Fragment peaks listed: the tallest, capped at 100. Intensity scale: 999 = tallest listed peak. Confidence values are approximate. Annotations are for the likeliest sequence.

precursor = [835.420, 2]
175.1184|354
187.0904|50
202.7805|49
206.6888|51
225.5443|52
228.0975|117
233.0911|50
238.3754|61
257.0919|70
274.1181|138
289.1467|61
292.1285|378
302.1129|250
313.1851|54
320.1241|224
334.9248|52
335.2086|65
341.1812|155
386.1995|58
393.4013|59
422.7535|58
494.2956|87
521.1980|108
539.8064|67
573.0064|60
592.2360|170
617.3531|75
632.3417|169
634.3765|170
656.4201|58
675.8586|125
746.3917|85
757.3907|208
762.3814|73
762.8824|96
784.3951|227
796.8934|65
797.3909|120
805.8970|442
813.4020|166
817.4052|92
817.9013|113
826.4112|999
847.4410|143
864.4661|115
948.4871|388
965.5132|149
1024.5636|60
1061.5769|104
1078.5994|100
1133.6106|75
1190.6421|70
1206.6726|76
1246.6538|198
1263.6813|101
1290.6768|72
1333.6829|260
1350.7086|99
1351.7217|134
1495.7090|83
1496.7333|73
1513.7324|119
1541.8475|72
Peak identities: 826.4112 [prec-H2O 2+] | 948.4871 [y8-NH3] | 292.1285 [a2] | 175.1184 [y1] | 1333.6829 [y13-NH3] | 302.1129 [b2-H2O] | 320.1241 [b2] | 757.3907 [y14 2+] | 1246.6538 [y12-NH3] | 634.3765 [y5] | 592.2360 [b6] | 632.3417 [y12 2+] | 965.5132 [y8] | 847.4410 [y7-NH3] | 1351.7217 [y13 13C] | 675.8586 [y13 2+] | 864.4661 [y7] | 521.1980 [b5] | 1061.5769 [y9-NH3] | 1263.6813 [y12] | 1078.5994 [y9] | 1350.7086 [y13] | 746.3917 [y6-NH3] | 1495.7090 [b14] | 617.3531 [y5-NH3] | 1496.7333 [y14-NH3] | 539.8064 [y9 2+]
Peptide candidates:
* (ac)-NYSGGAITTEFGVRR - high
Mods: acetylation on the N-terminus | Elemental formula: C72H112N22O24 | Theoretical neutral mass: 1668.8220 Da | Matched intensity: 61% | Bonds covered: 9 of 14 | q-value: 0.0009 | Source protein: RagB/SusD domain protein (Fjoh_4558, A5FB66) | Location: 471-485 | Stretches of unproven order: T9-E10, F11-R14

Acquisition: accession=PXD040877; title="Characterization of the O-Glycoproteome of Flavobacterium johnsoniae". Sample species: Flavobacterium johnsoniae UW101. The sample was digested using trypsin. Run on Orbitrap Fusion Lumos.